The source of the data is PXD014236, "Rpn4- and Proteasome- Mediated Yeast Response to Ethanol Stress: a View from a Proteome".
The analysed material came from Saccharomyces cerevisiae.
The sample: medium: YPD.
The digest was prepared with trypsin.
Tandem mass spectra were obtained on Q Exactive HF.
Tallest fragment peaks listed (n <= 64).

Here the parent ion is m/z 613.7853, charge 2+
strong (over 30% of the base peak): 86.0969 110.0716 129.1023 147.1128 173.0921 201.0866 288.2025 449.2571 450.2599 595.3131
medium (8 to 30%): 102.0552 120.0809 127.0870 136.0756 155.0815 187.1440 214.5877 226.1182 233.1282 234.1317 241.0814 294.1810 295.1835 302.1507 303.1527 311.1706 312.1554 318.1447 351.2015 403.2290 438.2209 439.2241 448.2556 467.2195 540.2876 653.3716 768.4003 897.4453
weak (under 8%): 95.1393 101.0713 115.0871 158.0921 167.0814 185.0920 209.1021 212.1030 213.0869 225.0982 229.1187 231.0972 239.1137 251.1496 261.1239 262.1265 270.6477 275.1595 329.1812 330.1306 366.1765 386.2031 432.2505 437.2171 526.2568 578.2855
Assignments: y2 +LR (288.2025), y3 +D (403.2290), y4 +H (540.2876), y5 +L (653.3716), y6 +D (768.4003), y7 +E (897.4453), b2 +AE (201.0866), b3 +E (330.1306), y1-NH3 (158.0921), y3-NH3 (386.2031), a2 (173.0921), internal DLH (366.1765), Imm-L/I (86.0969), Imm-E (102.0552), Imm-H (110.0716)
Likeliest peptide: AEEEDLHDLR
How sure: 99%
PTMs: none
Precursor mass error: -1.2 ppm
Bonds covered: 7 of 9
Source protein: Ribosomal lysine N-methyltransferase 1 (RKM1, Q08961)
Precursor neutral mass: 1225.556 Da
Residues the ladder does not order: A1-E2, L9-R10